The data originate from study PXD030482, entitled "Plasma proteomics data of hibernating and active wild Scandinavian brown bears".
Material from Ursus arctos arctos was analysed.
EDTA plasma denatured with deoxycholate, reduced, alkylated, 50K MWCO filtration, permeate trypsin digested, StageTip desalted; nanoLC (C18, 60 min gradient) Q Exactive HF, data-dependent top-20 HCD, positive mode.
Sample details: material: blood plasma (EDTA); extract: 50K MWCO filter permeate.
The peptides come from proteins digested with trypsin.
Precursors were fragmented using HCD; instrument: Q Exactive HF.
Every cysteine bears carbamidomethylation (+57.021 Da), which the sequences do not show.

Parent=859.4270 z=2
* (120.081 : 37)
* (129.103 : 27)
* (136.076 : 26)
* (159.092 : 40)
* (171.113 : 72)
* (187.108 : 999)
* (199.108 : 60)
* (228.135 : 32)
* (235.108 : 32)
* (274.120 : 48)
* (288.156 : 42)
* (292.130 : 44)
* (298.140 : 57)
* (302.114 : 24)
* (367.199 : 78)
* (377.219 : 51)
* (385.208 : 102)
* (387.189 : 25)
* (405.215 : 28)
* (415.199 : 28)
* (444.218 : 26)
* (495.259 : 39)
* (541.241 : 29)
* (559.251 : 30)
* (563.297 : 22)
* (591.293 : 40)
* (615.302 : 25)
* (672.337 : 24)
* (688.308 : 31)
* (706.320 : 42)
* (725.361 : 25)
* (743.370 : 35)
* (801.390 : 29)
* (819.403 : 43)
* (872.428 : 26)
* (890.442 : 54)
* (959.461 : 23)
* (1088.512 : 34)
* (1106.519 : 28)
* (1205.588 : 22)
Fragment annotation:
immonium F: 120.081
immonium W: 159.092
int GL: 171.113
y2: 187.108
int PT: 199.108
int VQ: 228.135
b2: 235.108
b3-H2O: 274.120
y3: 288.156
b3: 292.130
int WD: 302.114
y4-H2O: 367.199
a4: 377.219
y4: 385.208
int DLAS: 387.189
b4: 405.215
int LWD: 415.199
y5-H2O: 495.259
a5: 563.297
b5: 591.293
b6-H2O: 688.308
b6: 706.320
b7-H2O: 801.390
b7: 819.403
b8-H2O: 872.428
b8: 890.442
b9-H2O: 959.461
b10-H2O: 1088.512
b10: 1106.519
b11: 1205.588
Proposed sequence: FSGLWDLASEVQPTPA
How sure: confident
Mods: none | Chemical formula: C79H116N18O25 | Monoisotopic mass: 1716.8359 Da | Precursor error: +2.1 ppm | Bonds covered: 12 of 15 | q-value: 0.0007 | From protein: Apolipoprotein C-III (APOC3, A0A452S109) | Order not fixed by the main ion series: F1-S2, S9-E10, P15-A16